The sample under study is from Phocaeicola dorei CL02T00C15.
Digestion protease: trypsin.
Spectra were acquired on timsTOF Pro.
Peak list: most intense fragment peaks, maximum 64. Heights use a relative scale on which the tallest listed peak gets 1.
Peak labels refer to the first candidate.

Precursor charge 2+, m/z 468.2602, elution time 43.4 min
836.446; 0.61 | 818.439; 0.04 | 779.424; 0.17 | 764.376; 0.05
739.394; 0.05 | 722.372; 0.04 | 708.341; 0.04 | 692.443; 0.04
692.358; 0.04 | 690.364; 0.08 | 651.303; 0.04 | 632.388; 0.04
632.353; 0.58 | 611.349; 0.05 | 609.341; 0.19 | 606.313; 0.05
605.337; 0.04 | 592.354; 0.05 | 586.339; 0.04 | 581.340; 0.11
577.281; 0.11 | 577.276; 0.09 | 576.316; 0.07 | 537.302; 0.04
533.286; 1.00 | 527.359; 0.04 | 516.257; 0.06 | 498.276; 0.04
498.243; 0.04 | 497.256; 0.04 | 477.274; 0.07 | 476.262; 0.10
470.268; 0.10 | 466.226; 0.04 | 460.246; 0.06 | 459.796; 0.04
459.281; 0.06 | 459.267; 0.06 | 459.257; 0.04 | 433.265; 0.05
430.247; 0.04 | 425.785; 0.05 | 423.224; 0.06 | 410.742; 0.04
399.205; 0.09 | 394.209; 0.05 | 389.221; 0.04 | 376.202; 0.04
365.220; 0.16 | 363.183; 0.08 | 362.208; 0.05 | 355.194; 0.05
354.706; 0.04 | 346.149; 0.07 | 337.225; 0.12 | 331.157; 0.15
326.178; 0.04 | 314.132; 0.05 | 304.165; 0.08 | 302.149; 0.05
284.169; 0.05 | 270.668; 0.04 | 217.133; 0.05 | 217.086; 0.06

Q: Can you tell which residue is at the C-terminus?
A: That is arginine (R).

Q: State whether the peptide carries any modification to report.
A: None to report.

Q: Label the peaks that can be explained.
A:
  304.165 b3
  346.149 y3-NH3
  363.183 y3
  459.257 prec-H2O^2+
  476.262 y4
  516.257 y5-NH3
  533.286 y5
  632.353 y6
  779.424 y7
  836.446 y8

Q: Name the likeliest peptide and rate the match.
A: VGFVGLGMR
Estimated confidence: very strong

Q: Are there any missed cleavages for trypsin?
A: Missed cleavages: none.

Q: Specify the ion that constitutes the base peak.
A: Ion: y5. m/z: 533.286. Corresponds to the last 5 residues (GLGMR), charge 1+.

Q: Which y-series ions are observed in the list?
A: y3, y4, y5, y6, y7 and y8.